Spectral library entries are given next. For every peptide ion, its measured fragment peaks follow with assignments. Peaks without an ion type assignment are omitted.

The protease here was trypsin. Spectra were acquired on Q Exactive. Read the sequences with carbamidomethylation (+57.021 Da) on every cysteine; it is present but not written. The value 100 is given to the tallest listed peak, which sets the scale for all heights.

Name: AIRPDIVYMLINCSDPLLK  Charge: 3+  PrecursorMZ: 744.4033
104.051 40 imm. M
129.102 9 y1-H2O
130.086 10 y1-NH3
136.076 94 imm. Y
147.113 17 y1
183.149 14 int PL-CO
211.144 24 int PL
260.197 21 y2
275.080 7 int NC
324.228 11 int PLL
326.170 6 int PDI
341.229 5 b3
464.765 5 b8++
470.335 100 y4
553.309 39 b5
585.359 4 y5
666.393 37 b6
672.387 11 y6
737.463 5 a7
765.463 79 b7
832.423 14 y7
928.524 62 b8
946.468 29 y8
1031.573 22 a9
1059.565 72 b9
1172.654 47 b10
Match probability: 0.99